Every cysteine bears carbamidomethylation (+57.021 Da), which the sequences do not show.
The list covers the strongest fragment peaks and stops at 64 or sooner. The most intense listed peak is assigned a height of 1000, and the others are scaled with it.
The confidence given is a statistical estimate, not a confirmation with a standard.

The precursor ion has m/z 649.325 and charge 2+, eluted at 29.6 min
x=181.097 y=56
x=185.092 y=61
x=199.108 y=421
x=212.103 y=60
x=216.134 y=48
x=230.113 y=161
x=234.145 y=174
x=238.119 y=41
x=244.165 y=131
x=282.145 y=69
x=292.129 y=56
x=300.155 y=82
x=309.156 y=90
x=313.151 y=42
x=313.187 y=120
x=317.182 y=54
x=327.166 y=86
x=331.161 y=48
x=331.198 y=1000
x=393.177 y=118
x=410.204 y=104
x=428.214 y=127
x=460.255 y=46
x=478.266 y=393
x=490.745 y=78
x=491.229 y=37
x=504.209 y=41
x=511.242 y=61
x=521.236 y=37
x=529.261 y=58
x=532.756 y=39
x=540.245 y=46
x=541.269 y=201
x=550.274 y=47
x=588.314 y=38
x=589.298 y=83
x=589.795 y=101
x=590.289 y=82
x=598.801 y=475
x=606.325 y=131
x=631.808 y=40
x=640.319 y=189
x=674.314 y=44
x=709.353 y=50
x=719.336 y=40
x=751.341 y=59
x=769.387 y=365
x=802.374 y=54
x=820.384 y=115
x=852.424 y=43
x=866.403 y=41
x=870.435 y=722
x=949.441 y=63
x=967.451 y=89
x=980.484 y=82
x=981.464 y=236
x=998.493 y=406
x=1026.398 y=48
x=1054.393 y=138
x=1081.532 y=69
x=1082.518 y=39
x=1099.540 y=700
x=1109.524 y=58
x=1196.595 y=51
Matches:
* TPTQTYQFPSK 99%
Modified residues: none
Theoretical neutral mass: 1296.6350 Da
Intensity explained: 91%
Bond coverage: 9 of 10
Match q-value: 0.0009
Source protein: NADH-ubiquinone oxidoreductase-like protein (CTHT_0011100, G0S0S8)
Position in protein: 4-14
Taxon: Chaetomium thermophilum
Peptide ends: one end was not made by the enzyme
Stretches of unproven order: S10-K11
Peaks accounted for:
x=181.097 y=56 = b2-H2O
x=185.092 y=61 = PS internal
x=199.108 y=421 = b2
x=212.103 y=60 = TQ-H2O internal
x=216.134 y=48 = y2-H2O
x=230.113 y=161 = TQ internal
x=234.145 y=174 = y2
x=238.119 y=41 = unknown
x=244.165 y=131 = unknown
x=282.145 y=69 = b3-H2O
x=292.129 y=56 = YQ internal
x=300.155 y=82 = b3
x=309.156 y=90 = PTQ-H2O internal
x=313.151 y=42 = TQT-H2O internal
x=313.187 y=120 = y3-H2O
x=317.182 y=54 = unknown
x=327.166 y=86 = PTQ internal
x=331.161 y=48 = TQT internal
x=331.198 y=1000 = y3
x=393.177 y=118 = QTY internal
x=410.204 y=104 = b4-H2O
x=428.214 y=127 = b4
x=460.255 y=46 = y4-H2O
x=478.266 y=393 = y4
x=490.745 y=78 = y8-H2O^2
x=491.229 y=37 = unknown
x=504.209 y=41 = unknown
x=511.242 y=61 = unknown
x=521.236 y=37 = QTYQ internal
x=529.261 y=58 = b5
x=532.756 y=39 = unknown
x=540.245 y=46 = TYQF internal
x=541.269 y=201 = y9-H2O^2
x=550.274 y=47 = y9^2
x=588.314 y=38 = y5-H2O
x=589.298 y=83 = y5-NH3
x=589.795 y=101 = y10-H2O^2
x=590.289 y=82 = y10-NH3^2
x=598.801 y=475 = y10^2
x=606.325 y=131 = y5
x=631.808 y=40 = unknown
x=640.319 y=189 = parent-H2O^2
x=674.314 y=44 = b6-H2O
x=709.353 y=50 = unknown
x=719.336 y=40 = PTQTYQ internal
x=751.341 y=59 = unknown
x=769.387 y=365 = y6
x=802.374 y=54 = b7-H2O
x=820.384 y=115 = b7
x=852.424 y=43 = y7-H2O
x=866.403 y=41 = unknown
x=870.435 y=722 = y7
x=949.441 y=63 = b8-H2O
x=967.451 y=89 = b8
x=980.484 y=82 = y8-H2O
x=981.464 y=236 = y8-NH3
x=998.493 y=406 = y8
x=1026.398 y=48 = unknown
x=1054.393 y=138 = unknown
x=1081.532 y=69 = y9-H2O
x=1082.518 y=39 = y9-NH3
x=1099.540 y=700 = y9
x=1109.524 y=58 = unknown
x=1196.595 y=51 = y10

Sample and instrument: Sampled organism(s): Thermochaetoides thermophila. Conditions of this sample: material: purified mitochondrial complex I. enzyme=trypsin. Data were collected with HCD fragmentation on Orbitrap Fusion Lumos.